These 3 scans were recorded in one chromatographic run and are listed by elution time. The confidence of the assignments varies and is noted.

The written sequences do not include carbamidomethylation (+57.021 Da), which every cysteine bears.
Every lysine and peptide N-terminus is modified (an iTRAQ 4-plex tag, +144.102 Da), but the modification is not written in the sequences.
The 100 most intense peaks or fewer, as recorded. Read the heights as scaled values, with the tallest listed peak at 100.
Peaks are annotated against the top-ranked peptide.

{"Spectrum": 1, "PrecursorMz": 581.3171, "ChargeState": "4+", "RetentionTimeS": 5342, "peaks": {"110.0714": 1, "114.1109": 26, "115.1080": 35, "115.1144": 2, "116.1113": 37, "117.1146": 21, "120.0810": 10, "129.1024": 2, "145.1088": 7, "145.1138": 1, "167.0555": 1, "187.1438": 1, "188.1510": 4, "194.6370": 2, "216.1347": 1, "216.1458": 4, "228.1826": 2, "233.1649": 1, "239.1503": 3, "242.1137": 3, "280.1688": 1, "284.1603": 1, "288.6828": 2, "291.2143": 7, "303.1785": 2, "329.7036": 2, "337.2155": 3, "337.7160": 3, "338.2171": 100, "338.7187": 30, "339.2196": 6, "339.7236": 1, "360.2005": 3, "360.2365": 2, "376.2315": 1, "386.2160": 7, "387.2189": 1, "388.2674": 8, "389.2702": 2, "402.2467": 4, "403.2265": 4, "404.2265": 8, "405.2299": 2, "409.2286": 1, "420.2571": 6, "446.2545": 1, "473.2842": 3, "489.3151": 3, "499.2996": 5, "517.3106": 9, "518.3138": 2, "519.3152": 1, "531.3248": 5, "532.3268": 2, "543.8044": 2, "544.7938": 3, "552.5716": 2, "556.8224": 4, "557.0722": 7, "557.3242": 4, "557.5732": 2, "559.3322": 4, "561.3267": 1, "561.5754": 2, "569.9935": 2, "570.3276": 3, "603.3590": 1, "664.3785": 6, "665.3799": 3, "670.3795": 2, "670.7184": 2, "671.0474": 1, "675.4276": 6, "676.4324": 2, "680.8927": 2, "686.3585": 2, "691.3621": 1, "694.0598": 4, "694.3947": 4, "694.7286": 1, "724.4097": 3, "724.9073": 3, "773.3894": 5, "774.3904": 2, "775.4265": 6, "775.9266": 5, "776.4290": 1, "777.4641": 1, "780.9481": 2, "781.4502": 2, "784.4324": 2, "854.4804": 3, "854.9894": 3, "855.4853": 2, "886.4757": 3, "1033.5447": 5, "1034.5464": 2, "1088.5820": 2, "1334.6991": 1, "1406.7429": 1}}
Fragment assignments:
y1 +K	291.2143
y2 +E	420.2571
y3^2 +R	288.6828
y4 +V	675.4276
y4^2	338.2171
y6^2 +TD	446.2545
b1 +A	216.1458
b2 +S	303.1785
b3 +T	404.2265
b4 +I	517.3106
b5 +F	664.3785
b6 +L	777.4641
y2-H2O	402.2467
y2-NH3	403.2265
y3-NH3	559.3322
y3-NH3^2	280.1688
y4-NH3^2	329.7036
y8-H3PO4	1088.5820
y8-H3PO4^2	544.7938
y9-H3PO4^2	680.8927
y10-H3PO4^2	724.4097
y11-H3PO4^2	780.9481
y12-H3PO4^2	854.4804
b3-H2O	386.2160
b4-H2O	499.2996
b9-H3PO4^2	603.3590
b12-H3PO4^2	775.4265
a1	188.1510
a3	376.2315
a4	489.3151
precursor-H3PO4^4	556.8224
int. SK	360.2365
immonium F	120.0810
whole tag	145.1088
reporter ion	114.1109
reporter ion	115.1080
reporter ion	115.1144
reporter ion	116.1113
reporter ion	117.1146
y4^2+i	338.7187
y4^2+2i	339.2196
y4^2+3i	339.7236
b3-H2O+i	387.2189
b3+i	405.2299
b4+i	518.3138
b4+2i	519.3152
precursor-H3PO4^4+i	557.0722
precursor-H3PO4^4+2i	557.3242
precursor-H3PO4^4+3i	557.5732
b5+i	665.3799
y4+i	676.4324
y10-H3PO4^2+i	724.9073
b12-H3PO4^2+i	775.9266
b12-H3PO4^2+2i	776.4290
y11-H3PO4^2+i	781.4502
y12-H3PO4^2+i	854.9894
y12-H3PO4^2+2i	855.4853
Top hit: ASTIFLSKS[+79.9663]QTDVREK (confidence 0.98)
PTMs: phosphorylation on S9 | Elemental formula: C90[13C]9H169N25[15N]3O33P | Measured neutral mass: 2321.239 Da | Stretches of unproven order: S7-Q10, T11-D12

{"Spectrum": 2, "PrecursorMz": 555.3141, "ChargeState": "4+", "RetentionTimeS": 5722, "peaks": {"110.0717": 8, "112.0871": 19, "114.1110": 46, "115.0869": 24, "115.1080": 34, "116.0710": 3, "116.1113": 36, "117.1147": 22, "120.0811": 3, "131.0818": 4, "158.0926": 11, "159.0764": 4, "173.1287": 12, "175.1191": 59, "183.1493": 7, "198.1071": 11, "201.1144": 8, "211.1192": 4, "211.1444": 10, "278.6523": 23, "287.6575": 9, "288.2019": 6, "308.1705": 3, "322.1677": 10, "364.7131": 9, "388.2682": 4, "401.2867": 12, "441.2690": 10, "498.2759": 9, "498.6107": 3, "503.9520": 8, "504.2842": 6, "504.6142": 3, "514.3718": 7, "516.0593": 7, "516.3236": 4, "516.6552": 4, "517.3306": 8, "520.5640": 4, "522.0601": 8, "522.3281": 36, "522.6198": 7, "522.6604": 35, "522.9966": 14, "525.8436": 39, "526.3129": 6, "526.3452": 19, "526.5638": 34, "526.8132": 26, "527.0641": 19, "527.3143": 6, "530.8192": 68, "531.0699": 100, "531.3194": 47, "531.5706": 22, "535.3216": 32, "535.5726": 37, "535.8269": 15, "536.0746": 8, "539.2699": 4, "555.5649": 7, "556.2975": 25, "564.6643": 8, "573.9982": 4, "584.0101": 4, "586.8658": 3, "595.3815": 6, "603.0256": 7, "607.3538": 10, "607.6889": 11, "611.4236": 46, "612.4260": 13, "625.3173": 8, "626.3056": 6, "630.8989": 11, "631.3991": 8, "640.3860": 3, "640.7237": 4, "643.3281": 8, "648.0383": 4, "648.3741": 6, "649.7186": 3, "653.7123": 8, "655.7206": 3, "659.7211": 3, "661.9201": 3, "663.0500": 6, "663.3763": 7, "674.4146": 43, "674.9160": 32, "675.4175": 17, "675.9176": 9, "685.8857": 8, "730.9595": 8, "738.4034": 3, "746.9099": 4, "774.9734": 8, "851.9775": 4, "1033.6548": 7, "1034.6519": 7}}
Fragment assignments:
y1 +R	175.1191
y2 +L	288.2019
y3 +L	401.2867
y4 +L	514.3718
y5 +P	611.4236
y9^2	525.8436
b4^2	287.6575
y1-NH3	158.0926
y9-NH3	1033.6548
y9-NH3^2	517.3306
y10-NH3^2	595.3815
y11-NH3^2	630.8989
y12-NH3^2	674.4146
y13-NH3^2	730.9595
b3-H2O	441.2690
b4-H2O^2	278.6523
b5-H3PO4	643.3281
b5-H3PO4^2	322.1677
precursor-H3PO4^4	530.8192
immonium R-NH3	112.0871
reporter ion	114.1110
reporter ion	115.1080
reporter ion	116.1113
reporter ion	117.1147
y9^2+i	526.3452
precursor-H3PO4^4+i	531.0699
precursor-H3PO4^4+2i	531.3194
precursor-H3PO4^4+3i	531.5706
y5+i	612.4260
y11-NH3^2+i	631.3991
y12-NH3^2+i	674.9160
y12-NH3^2+2i	675.4175
y12-NH3^2+3i	675.9176
y9-NH3+i	1034.6519
Top hit: RASDS[+79.9663]LSARPSVRPLLLR (confidence 0.65) / RAS[+79.9663]DSLSARPSVRPLLLR (confidence 0.25) / RASDSLS[+79.9663]ARPSVRPLLLR (confidence 0.05)
Species: Mus musculus | Measured neutral mass: 2217.227 Da

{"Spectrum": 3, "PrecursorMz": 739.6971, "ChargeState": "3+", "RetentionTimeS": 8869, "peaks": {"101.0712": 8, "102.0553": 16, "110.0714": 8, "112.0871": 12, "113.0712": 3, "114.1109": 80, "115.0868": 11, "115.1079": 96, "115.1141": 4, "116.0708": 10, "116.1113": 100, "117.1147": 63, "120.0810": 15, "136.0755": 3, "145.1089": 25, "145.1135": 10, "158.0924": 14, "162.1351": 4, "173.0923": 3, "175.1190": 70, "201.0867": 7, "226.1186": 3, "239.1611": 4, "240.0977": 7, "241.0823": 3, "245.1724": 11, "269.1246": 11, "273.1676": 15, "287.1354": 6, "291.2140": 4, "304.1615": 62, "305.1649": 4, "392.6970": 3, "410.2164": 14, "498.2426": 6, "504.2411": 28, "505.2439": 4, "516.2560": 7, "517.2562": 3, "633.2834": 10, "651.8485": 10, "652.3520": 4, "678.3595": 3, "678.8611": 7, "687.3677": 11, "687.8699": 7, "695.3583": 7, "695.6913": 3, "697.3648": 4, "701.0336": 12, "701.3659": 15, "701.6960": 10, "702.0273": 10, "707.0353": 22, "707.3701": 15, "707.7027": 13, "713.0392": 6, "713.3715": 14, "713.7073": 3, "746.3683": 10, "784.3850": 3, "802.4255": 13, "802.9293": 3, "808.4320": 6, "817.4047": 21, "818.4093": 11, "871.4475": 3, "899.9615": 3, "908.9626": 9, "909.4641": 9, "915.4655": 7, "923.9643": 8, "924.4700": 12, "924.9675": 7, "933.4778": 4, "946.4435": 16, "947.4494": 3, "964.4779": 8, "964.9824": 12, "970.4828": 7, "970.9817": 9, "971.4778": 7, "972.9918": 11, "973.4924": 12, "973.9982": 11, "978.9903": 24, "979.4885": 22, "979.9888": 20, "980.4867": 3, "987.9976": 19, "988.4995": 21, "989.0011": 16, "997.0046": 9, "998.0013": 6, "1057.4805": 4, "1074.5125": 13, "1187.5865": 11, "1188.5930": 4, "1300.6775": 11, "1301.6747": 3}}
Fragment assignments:
y1 +R	175.1190
y2 +E	304.1615
y4 +AE	504.2411
y5 +E	633.2834
y6 +L	746.3683
y7 +A	817.4047
y8 +E	946.4435
y9 +Q	1074.5125
y10 +L	1187.5865
y11 +L	1300.6775
y13^2 +FR	802.4255
b1 +Q	273.1676
y1-NH3	158.0924
y2-NH3	287.1354
y9-NH3	1057.4805
y16-H3PO4^2	923.9643
b4-H3PO4	516.2560
b6-H3PO4^2	410.2164
b10-H3PO4^2	651.8485
b11-H3PO4^2	687.3677
b12-NH3^2	784.3850
b13-H3PO4^2	808.4320
b16-H3PO4^2	972.9918
a1	245.1724
precursor-H3PO4^3	707.0353
int. EA-CO	173.0923
int. EA	201.0867
immonium Q	101.0712
immonium E	102.0553
immonium R-NH3	112.0871
immonium F	120.0810
whole tag	145.1089
reporter ion	114.1109
reporter ion	115.1079
reporter ion	115.1141
reporter ion	116.1113
reporter ion	117.1147
y2+i	305.1649
y4+i	505.2439
b4-H3PO4+i	517.2562
b10-H3PO4^2+i	652.3520
b11-H3PO4^2+i	687.8699
precursor-H3PO4^3+i	707.3701
precursor-H3PO4^3+2i	707.7027
y13^2+i	802.9293
y7+i	818.4093
y16-H3PO4^2+i	924.4700
y16-H3PO4^2+2i	924.9675
y8+i	947.4494
b16-H3PO4^2+i	973.4924
b16-H3PO4^2+2i	973.9982
y10+i	1188.5930
y11+i	1301.6747
Top hit: QSSS[+79.9663]FRLLQEALEAEER (confidence 0.55) / QSS[+79.9663]SFRLLQEALEAEER (confidence 0.40) / QS[+79.9663]SSFRLLQEALEAEER (confidence 0.05)
Species: Mus musculus | Measured neutral mass: 2216.069 Da

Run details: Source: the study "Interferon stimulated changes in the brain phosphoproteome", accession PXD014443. This sample is of Mus musculus origin. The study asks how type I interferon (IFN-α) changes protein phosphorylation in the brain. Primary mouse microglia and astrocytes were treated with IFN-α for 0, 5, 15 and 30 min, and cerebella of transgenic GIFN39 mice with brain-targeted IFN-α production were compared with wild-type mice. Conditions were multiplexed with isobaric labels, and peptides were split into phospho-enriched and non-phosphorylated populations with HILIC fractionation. Conditions of this sample: material: primary astrocytes; extract: singly phosphorylated peptides; fraction: 2. The peptides come from proteins digested with trypsin. Spectrometer: Q Exactive.